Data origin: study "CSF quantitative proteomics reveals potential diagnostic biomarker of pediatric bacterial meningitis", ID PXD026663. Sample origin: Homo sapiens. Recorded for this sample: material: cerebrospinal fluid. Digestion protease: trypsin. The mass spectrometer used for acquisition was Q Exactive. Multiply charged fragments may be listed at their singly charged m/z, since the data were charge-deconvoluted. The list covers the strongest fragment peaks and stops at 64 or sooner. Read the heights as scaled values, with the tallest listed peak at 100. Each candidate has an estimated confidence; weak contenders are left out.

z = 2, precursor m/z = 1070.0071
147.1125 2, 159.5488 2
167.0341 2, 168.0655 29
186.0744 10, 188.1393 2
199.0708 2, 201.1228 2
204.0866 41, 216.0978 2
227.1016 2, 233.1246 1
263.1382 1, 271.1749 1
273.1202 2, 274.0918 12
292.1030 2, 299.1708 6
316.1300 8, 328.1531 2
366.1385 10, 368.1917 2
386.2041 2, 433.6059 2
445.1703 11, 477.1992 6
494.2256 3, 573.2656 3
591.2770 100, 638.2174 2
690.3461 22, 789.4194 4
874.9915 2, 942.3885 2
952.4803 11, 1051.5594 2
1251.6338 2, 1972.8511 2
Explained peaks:
- y4, 591.28
- y5, 690.35
- y7, 952.48
- int PW(diox)E, 445.17
- int PW(diox), 316.13
- y3-NH3, 477.20
- b3, 299.17
- y6, 789.42
- y4-H2O, 573.27
- y3, 494.23
- y8, 1051.56
- y1, 147.11
- b4-H2O, 368.19
- int SL, 201.12
- b4, 386.20
- int GQS, 273.12
- int QS, 216.10
- y10, 1251.63
- b9-NH3, 942.39
- int VY, 263.14
- a3, 271.17
Candidate: LGQSLDC(cam)NAEVYVVPW(diox)EK
Est. probability: 90%
Modifications: carbamidomethylation on C7 and dioxidation on W16
Molecular formula: C94H143N23O32S
Calculated monoisotopic mass: 2137.9990 Da
Precursor mass error: +0.3 ppm
Matched intensity: 62%
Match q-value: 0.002
Source protein: Kininogen-1 (KNG1, P01042)
Neutral mass: 2138.000 Da
Residues whose order the peaks leave open: L1-Q3, L5-N8, A9-E10, W16-E17